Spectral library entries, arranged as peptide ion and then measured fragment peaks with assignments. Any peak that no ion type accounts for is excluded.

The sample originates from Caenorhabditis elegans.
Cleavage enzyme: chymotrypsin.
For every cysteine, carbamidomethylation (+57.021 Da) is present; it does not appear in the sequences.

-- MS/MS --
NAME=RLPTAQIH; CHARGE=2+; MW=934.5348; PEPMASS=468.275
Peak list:
x=780.47 y=127 "b7"
x=763.45 y=12 "b7-NH3"
x=752.48 y=759 "a7"
x=667.39 y=601 "b6"
x=666.36 y=25 "y6"
x=650.36 y=76 "b6-NH3"
x=639.39 y=311 "a6"
x=539.33 y=267 "b5"
x=522.30 y=22 "b5-NH3"
x=521.32 y=79 "b5-H2O"
x=511.34 y=89 "a5"
x=511.29 y=19 "internal-PTAQI"
x=450.28 y=88 "b4-H2O"
x=398.20 y=60 "internal-PTAQ"
x=380.19 y=22 "y3-NH3"
x=270.19 y=56 "b2"
x=269.16 y=122 "y2"
x=253.17 y=43 "b2-NH3"
x=251.15 y=46 "y2-H2O"
x=242.20 y=35 "a2"
x=225.65 y=13 "b4-H2O^2+"
x=199.11 y=14 "internal-PT"
x=156.08 y=999 "y1"
x=112.09 y=22 "imm R-NH3"
x=111.07 y=11 "imm H isotope"
x=110.07 y=327 "imm H"
x=101.07 y=50 "imm Q"
ID confidence: 99%

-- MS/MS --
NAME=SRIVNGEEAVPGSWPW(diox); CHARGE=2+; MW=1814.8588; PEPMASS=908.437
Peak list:
x=1482.73 y=79 "b14"
x=1454.74 y=441 "a14"
x=1296.66 y=68 "b13"
x=1278.65 y=74 "b13-H2O"
x=1268.66 y=81 "a13"
x=1209.62 y=37 "b12"
x=1055.55 y=365 "b10"
x=1038.52 y=15 "b10-NH3"
x=1027.55 y=602 "a10"
x=956.48 y=222 "b9"
x=928.49 y=77 "a9"
x=885.45 y=177 "b8"
x=857.45 y=34 "a8"
x=761.33 y=122 "y6"
x=756.40 y=61 "b7"
x=728.41 y=18 "a7"
x=570.34 y=16 "b5"
x=520.22 y=70 "y3"
x=443.23 y=16 "b8^2+"
x=428.19 y=58 "internal-PGSW"
x=340.20 y=19 "b3-NH3"
x=334.14 y=999 "y2"
x=284.14 y=15 "internal-WP"
x=242.11 y=124 "internal-PGS"
x=237.09 y=127 "y1"
x=227.11 y=34 "b2-NH3"
x=224.10 y=52 "internal-PGS-H2O"
x=187.07 y=59 "internal-GE"
x=159.09 y=99 "imm W"
x=159.08 y=21 "internal-GE-CO"
x=155.08 y=36 "internal-PG"
ID confidence: 90%